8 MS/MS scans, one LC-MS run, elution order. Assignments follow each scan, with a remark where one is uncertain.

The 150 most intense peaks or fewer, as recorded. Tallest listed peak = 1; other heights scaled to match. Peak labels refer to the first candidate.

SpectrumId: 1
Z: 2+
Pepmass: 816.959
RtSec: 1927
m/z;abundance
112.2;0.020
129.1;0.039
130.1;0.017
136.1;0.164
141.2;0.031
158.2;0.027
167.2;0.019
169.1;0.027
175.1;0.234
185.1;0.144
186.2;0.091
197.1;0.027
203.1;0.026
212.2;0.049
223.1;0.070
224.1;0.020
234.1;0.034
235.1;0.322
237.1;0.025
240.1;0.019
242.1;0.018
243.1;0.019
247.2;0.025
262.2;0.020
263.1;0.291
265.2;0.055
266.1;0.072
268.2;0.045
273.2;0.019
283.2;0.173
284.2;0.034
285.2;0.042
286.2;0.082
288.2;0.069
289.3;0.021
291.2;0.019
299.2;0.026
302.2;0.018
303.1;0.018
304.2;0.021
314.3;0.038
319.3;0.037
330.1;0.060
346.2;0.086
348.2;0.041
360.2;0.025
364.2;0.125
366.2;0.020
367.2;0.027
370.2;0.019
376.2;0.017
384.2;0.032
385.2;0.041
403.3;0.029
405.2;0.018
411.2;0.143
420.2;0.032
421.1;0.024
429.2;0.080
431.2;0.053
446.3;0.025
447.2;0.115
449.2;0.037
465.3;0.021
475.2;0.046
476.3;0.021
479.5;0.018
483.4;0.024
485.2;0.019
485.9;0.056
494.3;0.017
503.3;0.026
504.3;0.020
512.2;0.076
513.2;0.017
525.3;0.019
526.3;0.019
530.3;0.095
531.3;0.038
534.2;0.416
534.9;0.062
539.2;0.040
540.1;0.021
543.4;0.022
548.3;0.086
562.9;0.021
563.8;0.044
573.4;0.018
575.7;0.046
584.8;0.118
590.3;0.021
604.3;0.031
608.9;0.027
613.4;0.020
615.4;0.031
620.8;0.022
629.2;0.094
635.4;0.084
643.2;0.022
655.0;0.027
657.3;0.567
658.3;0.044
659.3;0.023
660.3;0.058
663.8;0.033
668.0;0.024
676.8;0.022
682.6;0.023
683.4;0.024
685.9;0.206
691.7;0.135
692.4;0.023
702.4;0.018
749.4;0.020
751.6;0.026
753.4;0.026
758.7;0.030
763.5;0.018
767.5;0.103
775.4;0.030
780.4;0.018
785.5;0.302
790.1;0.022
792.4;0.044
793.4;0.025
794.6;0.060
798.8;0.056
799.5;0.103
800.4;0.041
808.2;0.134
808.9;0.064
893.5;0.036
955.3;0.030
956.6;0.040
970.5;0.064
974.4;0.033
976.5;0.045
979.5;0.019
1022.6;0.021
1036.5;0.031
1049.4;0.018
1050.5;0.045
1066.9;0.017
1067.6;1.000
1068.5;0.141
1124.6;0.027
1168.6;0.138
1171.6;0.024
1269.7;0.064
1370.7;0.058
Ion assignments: Imm-Y = 136.1 | y1 = 175.1 | a2 = 235.1 | b2 = 263.1 | y2 = 288.2 | b3-H2O = 346.2 | b3 = 364.2 | y4-NH3 = 429.2 | y4 = 446.3 | b4-H2O = 447.2 | b4 = 465.3 | y9++ = 534.2 | b5-H2O = 548.3 | y10++ = 584.8 | y11++ or a6 = 635.4 | y6 = 657.3 | y6 iso1 = 658.3 | y12++ = 685.9 | y7-H2O or y13++ = 767.5 | y7 = 785.5 | parent-H2O++ = 808.2 | y8 = 970.5 | b8 = 976.5 | y9 = 1067.6 | y9 iso1 = 1068.5 | y10 = 1168.6 | y11 = 1269.7 | y12 = 1370.7
Proposed peptide: VYTTTPK(+57.02)KPNSALR (prob. 0.70)

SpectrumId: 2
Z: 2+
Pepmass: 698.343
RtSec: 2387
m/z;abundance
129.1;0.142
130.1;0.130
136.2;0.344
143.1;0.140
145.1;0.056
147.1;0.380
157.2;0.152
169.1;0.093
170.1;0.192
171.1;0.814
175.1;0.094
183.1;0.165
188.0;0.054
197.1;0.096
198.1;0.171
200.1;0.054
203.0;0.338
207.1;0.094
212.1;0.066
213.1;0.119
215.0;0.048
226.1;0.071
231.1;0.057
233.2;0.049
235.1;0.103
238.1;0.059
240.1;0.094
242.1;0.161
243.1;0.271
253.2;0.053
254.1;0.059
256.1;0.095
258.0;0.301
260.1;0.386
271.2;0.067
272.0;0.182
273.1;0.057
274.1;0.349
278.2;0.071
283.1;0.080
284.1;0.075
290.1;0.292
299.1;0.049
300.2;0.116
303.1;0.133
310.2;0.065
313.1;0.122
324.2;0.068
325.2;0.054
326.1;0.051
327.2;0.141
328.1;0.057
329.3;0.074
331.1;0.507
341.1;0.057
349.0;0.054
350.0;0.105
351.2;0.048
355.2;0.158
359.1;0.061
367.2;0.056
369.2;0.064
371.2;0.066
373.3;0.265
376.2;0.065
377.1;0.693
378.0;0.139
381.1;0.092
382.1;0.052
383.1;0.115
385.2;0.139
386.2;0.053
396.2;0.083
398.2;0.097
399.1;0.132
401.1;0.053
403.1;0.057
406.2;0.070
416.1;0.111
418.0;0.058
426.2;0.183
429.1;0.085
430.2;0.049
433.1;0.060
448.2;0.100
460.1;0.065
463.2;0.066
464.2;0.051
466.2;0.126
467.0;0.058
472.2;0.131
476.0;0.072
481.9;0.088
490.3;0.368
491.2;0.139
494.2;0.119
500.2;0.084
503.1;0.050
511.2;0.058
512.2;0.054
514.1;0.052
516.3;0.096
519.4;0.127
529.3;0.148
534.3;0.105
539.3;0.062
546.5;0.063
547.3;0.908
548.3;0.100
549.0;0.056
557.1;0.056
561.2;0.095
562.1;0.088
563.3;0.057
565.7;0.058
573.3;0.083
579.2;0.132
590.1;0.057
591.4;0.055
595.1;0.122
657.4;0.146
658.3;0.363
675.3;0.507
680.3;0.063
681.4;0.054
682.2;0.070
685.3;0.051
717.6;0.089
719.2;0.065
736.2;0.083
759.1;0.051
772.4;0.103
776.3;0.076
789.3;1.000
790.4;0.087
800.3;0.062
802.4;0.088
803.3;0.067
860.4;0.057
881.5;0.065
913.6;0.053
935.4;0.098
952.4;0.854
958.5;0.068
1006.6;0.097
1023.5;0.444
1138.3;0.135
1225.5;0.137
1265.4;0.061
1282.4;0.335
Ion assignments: y1-H2O = 129.1 | Imm-Y = 136.2 | a2 = 143.1 | y1 = 147.1 | b2 = 171.1 | b3-H2O = 240.1 | b3 = 258.0 | y2 = 290.1 | b4-H2O = 355.2 | b4 = 373.3 | y3 = 377.1 | y3 iso1 = 378.0 | a5 = 416.1 | b5-H2O = 426.2 | y4-H2O = 472.2 | y4 = 490.3 | y4 iso1 = 491.2 | y5 = 547.3 | y5 iso1 = 548.3 | a6 = 579.2 | y6-H2O = 657.4 | y6-NH3 = 658.3 | y6 = 675.3 | y7-NH3 = 772.4 | y7 = 789.3 | y7 iso1 = 790.4 | y8-NH3 = 935.4 | y8 = 952.4 | y9 = 1023.5 | y11 = 1225.5 | y12 = 1282.4
Proposed peptide: IGSDAYNQGLSE(+14.02)K (prob. 0.90)
Mods: methylation on E12
Theoretical neutral mass: 1394.6678 Da
Bonds covered: 12 of 12
Residues the ladder does not order: none

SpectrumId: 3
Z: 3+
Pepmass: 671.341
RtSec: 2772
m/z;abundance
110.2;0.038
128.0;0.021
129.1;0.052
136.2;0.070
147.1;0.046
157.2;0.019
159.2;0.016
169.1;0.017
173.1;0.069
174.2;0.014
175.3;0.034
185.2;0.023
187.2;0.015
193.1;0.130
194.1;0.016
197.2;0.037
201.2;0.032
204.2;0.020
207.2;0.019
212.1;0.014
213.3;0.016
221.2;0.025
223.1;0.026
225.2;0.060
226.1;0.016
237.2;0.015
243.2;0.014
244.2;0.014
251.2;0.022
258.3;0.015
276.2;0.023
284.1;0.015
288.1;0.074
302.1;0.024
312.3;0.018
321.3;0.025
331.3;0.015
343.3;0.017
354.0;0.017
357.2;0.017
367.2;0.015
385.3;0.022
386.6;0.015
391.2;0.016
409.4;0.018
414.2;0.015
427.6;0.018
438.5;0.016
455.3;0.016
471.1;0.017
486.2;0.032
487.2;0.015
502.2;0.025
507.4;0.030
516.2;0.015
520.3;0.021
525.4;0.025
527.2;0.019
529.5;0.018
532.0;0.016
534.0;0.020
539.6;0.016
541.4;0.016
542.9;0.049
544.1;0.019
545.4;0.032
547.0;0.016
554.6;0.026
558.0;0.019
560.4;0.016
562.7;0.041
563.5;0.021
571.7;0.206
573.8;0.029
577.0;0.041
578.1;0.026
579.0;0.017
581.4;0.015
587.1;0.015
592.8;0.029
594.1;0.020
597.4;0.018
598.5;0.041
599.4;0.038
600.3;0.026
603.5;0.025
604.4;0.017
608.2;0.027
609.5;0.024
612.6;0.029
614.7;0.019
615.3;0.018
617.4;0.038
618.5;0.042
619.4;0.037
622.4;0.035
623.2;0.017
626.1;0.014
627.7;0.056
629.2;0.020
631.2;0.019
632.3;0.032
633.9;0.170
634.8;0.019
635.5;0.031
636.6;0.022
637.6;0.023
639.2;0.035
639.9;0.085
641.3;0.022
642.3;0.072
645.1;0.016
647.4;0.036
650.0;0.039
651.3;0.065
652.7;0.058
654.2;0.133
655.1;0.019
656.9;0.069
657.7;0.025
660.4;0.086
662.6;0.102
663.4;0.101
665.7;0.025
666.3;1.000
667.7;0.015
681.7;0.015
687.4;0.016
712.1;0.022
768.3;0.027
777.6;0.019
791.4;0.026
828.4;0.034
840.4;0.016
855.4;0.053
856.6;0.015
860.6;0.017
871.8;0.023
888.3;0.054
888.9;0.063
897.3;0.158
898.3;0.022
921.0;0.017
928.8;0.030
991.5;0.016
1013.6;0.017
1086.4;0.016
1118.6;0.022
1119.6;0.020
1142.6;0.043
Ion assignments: Imm-H = 110.2 | a1 = 129.1 | y2 = 288.1 | y3 = 385.3 | y4 = 486.2 | y9-H2O++ = 571.7 | b12++ = 666.3
Proposed peptide: RGGISGADHFWFGHTPLR selected as M+1 (prob. 0.60)

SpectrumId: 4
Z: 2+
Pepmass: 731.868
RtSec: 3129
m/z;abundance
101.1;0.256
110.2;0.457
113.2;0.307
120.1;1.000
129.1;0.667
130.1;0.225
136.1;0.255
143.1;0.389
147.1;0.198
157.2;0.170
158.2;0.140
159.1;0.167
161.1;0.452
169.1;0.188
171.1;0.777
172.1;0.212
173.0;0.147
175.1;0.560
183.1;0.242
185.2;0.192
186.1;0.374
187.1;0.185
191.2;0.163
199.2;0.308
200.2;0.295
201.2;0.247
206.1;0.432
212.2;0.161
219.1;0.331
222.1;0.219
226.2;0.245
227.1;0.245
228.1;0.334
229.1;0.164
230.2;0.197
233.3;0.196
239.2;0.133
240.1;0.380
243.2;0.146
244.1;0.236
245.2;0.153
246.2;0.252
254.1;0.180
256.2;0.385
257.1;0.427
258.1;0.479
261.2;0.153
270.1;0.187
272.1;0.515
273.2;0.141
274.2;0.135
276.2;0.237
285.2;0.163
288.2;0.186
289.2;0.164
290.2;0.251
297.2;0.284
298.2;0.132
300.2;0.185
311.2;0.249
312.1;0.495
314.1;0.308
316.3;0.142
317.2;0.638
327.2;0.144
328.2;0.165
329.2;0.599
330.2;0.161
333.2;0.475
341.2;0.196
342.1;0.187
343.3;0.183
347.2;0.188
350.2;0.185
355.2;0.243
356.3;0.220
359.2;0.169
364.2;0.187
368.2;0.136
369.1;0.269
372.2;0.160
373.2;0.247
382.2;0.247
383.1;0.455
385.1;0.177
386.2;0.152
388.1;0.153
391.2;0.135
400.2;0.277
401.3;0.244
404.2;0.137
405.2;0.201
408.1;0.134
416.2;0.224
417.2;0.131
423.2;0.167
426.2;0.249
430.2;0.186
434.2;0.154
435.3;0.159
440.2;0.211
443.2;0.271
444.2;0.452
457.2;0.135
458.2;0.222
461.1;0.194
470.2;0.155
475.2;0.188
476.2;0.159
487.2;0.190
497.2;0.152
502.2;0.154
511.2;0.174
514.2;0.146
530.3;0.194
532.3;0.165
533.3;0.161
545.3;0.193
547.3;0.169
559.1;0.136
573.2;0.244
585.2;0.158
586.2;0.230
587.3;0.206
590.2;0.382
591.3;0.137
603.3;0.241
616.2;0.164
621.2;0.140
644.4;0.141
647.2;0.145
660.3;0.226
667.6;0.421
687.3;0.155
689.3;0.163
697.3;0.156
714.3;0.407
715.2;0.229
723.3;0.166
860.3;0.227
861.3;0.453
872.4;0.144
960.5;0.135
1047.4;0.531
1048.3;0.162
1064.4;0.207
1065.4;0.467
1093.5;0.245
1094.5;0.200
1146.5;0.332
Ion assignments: Imm-F = 120.1 | a2 = 143.1 | b2 = 171.1 | y1 = 175.1 | y2-H2O = 228.1 | y2 = 246.2 | b3 = 270.1 | y3 = 317.2 | b4-NH3 = 382.2 | b6-H2O = 585.2 | b6-NH3 = 586.2 | y6 = 590.2 | y6 iso1 = 591.3 | b6 = 603.3 | b7 = 660.3 | y7 = 689.3 | y9 = 860.3 | y11 = 1064.4 | b12 = 1146.5
Proposed peptide: VAVQ(+0.98)GFGNVGSEAAR (prob. 0.55); else VAVQGFGN(+0.98)VGSEAAR (prob. 0.35)
The fragments leave the site open.

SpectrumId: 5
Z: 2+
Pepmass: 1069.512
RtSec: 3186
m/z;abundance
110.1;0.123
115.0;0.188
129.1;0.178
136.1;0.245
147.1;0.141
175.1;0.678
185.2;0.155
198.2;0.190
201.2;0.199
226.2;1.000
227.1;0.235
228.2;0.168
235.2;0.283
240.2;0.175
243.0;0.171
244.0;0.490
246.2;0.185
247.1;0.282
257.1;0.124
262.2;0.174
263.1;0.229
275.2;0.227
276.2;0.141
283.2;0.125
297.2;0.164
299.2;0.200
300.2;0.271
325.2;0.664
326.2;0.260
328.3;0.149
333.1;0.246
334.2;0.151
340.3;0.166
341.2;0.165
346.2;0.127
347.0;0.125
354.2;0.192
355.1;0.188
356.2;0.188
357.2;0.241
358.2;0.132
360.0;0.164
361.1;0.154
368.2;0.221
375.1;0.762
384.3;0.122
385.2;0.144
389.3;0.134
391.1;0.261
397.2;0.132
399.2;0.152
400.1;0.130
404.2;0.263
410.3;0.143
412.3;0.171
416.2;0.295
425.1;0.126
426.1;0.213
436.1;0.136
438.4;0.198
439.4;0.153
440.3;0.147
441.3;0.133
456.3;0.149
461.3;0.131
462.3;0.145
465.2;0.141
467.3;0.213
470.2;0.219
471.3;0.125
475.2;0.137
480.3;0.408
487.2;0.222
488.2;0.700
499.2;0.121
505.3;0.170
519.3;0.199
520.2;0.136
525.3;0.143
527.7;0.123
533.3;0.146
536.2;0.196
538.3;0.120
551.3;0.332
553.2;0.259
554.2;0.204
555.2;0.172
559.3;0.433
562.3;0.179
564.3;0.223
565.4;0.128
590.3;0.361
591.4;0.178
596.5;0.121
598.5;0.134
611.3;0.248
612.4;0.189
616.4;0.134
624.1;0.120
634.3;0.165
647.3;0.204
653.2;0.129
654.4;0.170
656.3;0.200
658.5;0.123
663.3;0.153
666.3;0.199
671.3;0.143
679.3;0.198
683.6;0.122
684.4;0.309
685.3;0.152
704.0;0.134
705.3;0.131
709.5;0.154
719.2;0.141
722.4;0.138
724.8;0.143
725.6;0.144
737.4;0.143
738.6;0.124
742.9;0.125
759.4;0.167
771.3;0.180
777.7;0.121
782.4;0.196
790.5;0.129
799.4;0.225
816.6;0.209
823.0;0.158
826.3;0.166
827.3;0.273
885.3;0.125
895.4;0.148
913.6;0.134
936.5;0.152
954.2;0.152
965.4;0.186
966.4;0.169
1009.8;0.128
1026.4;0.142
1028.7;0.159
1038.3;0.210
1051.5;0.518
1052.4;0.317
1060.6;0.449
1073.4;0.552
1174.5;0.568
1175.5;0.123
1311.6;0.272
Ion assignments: Imm-H = 110.1 | y1 = 175.1 | b3 = 375.1 | b4-H2O = 470.2 | b4 = 488.2 | y4 = 559.3 | y5-NH3 = 671.3 | b7 = 827.3 | parent-H2O++ = 1060.6 | y9 = 1073.4 | y10 = 1174.5 | y10 iso1 = 1175.5 | y11 = 1311.6
Proposed peptide: MNELMAHHTGQSLEQIE(+14.02)R (prob. 0.85)
Mods: methylation on E17
Theoretical neutral mass: 2137.0045 Da
Bonds covered: 7 of 17
Residues the ladder does not order: M1-E3, M5-H7, G10-E14, Q15-E17

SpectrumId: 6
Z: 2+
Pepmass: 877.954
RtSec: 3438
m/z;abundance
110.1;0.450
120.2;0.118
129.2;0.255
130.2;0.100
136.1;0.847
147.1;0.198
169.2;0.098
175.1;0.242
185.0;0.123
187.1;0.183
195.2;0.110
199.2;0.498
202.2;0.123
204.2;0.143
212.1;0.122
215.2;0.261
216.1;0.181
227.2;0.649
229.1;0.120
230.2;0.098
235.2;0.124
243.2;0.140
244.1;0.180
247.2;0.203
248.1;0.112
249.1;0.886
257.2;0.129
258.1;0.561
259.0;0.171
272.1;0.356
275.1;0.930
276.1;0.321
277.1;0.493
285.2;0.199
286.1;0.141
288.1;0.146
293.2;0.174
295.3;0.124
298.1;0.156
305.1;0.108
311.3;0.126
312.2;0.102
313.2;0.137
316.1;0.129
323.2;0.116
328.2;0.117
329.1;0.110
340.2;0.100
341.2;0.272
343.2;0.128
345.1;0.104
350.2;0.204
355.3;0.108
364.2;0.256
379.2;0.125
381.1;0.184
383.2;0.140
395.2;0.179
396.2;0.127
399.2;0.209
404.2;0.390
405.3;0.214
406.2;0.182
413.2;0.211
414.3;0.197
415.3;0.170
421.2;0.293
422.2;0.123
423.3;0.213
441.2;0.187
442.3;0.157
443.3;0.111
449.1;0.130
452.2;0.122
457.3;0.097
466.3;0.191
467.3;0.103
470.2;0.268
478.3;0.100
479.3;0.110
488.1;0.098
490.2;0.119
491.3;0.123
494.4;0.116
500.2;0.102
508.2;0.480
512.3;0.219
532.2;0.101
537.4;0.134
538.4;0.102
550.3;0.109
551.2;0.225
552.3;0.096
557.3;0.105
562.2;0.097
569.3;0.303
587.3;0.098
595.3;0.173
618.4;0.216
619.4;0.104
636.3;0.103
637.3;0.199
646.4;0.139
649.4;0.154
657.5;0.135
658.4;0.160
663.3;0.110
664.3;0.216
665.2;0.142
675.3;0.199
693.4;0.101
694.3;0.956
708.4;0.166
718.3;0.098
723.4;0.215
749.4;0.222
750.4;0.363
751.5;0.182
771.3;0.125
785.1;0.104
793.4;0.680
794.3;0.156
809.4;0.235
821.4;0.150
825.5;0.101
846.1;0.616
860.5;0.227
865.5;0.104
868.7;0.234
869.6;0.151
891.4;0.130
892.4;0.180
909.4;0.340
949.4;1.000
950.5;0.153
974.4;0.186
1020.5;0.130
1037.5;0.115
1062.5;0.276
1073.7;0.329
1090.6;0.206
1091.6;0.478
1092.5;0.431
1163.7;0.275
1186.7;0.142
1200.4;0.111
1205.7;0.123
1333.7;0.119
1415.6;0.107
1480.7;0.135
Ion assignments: Imm-Y = 136.1 | y1 = 147.1 | a2 = 199.2 | b2 = 227.2 | b3 = 340.2 | b4-H2O = 423.3 | b4 = 441.2 | y3 = 466.3 | b5-H2O = 537.4 | y4 = 595.3 | b6 = 718.3 | y5 = 723.4 | y7 = 909.4 | y8 = 1037.5 | y9 = 1200.4 | y11 = 1415.6
Proposed peptide: LLITNYQGEKEW(+31.99)TK (prob. 0.80)

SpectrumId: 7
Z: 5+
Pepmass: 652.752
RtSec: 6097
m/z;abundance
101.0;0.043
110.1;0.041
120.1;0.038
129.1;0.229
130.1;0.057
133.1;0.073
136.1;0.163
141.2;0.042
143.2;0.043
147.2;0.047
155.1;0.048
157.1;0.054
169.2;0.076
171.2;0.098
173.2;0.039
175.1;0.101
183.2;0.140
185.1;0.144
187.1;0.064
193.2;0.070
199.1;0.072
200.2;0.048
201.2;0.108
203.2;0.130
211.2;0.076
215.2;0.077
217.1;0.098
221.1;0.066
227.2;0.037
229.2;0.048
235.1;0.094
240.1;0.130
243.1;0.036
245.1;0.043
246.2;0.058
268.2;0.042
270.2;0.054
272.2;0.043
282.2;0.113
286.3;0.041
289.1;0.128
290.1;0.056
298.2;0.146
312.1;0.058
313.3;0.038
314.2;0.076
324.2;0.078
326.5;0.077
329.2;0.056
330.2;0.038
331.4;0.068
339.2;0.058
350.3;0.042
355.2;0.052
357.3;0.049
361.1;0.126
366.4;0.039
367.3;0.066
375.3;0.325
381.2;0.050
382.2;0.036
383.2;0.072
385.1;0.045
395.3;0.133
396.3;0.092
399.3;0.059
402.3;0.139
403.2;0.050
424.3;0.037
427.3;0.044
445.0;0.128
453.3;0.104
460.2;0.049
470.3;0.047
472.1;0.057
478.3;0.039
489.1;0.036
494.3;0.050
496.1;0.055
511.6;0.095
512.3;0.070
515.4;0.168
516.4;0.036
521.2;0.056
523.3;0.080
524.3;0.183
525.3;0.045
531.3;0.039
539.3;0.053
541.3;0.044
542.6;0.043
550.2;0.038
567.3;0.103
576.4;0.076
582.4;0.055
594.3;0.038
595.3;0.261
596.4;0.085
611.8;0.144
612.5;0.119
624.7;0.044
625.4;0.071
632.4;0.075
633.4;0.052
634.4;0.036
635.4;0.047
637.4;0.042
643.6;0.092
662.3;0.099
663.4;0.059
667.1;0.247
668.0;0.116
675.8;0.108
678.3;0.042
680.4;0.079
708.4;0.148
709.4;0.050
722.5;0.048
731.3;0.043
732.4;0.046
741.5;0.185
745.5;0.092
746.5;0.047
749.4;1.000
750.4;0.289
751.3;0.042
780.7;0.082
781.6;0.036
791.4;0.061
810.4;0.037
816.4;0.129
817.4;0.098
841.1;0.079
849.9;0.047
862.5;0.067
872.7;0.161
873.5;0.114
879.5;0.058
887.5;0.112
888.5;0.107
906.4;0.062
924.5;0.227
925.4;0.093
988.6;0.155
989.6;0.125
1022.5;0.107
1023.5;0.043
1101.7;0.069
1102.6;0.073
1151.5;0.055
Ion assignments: Imm-H = 110.1 | Imm-Y = 136.1 | y1 = 175.1 | b3 = 282.2 | y3 = 289.1 | y7++ = 375.3 | b4 = 395.3 | y4 = 402.3 | y4 iso1 = 403.2 | y5 = 515.4 | y5 iso1 = 516.4 | b5 = 524.3 | b5 iso1 = 525.3 | b6 = 595.3 | b6 iso1 = 596.4 | y11++ = 611.8 | y12++ = 675.8 | b7 = 708.4 | b7 iso1 = 709.4 | y20+++ = 741.5 | y7 = 749.4 | y7 iso1 = 750.4 | b8-H2O = 791.4 | y8 = 862.5 | b9 = 924.5 | b9 iso1 = 925.4 | y9 = 1022.5 | y9 iso1 = 1023.5 | y10 = 1151.5
Proposed peptide: APILEALTDLGYEKPSPIQAEC(+57.02)IPHLLGGR selected as M+1 (prob. 0.99)
Mods: carbamidomethylation on C22
Theoretical neutral mass: 3257.7118 Da
Bonds covered: 17 of 29
Residues the ladder does not order: A1-I3, T8-D9, G11-I18, P24-H25

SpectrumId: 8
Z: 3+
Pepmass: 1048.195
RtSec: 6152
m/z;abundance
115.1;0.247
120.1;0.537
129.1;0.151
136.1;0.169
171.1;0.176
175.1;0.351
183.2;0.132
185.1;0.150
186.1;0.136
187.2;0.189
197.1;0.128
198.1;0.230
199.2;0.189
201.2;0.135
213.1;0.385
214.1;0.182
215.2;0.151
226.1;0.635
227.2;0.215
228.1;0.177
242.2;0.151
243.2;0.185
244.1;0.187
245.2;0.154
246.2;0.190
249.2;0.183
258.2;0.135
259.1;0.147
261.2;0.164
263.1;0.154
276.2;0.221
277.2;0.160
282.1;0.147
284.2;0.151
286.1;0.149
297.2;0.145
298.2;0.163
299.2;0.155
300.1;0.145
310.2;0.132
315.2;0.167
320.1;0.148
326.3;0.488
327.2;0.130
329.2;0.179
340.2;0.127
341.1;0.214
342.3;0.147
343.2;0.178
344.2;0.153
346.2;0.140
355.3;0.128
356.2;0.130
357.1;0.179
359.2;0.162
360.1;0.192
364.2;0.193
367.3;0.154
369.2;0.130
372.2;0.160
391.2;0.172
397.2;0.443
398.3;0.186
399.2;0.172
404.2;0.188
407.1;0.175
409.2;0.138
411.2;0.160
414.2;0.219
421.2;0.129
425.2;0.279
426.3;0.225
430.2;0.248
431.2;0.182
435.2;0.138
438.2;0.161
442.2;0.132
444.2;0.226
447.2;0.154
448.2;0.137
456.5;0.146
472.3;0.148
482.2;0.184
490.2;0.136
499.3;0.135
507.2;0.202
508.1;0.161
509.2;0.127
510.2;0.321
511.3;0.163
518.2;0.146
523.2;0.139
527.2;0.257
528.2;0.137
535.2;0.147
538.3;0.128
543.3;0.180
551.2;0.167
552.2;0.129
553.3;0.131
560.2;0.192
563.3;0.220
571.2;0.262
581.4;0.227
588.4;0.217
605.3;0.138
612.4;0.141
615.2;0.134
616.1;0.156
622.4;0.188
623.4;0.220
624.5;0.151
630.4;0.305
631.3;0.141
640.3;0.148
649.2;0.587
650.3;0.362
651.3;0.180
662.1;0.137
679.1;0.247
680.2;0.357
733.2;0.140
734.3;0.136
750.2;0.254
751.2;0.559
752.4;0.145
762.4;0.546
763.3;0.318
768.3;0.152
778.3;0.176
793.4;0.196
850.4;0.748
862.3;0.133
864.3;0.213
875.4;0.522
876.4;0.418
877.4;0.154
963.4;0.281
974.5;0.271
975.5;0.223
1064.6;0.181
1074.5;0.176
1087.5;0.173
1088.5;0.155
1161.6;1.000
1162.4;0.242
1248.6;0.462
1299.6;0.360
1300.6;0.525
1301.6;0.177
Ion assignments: Imm-Y = 136.1 | y1 = 175.1 | y2-NH3 = 259.1 | y2 = 276.2 | y3 = 407.1 | b4 = 414.2 | b5-NH3 = 510.2 | b5 = 527.2 | b6 = 640.3 | y6 = 649.2 | y7 = 762.4 | b7 = 768.3 | y8 = 875.4 | y9 = 974.5 | y10 = 1087.5 | y12 = 1299.6
Proposed peptide: QGIDLIQGYDASQLDPQ(+0.98)PDLVIIGNAMTR (prob. 0.70); else QGIDLIQGYDASQ(+0.98)LDPQPDLVIIGNAMTR (prob. 0.15)

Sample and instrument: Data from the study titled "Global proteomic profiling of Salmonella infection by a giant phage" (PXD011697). The sample was sourced from Salmonella phage SPN3US. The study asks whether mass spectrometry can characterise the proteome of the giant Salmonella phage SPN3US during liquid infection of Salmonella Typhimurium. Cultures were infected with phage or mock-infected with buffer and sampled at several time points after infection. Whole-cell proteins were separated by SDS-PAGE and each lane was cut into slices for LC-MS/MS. Sample details: material: cells; medium: M9CA medium with glucose. The sample was digested using trypsin. Spectra from Orbitrap Fusion Lumos. Fragment m/z values are accurate only to about 0.5.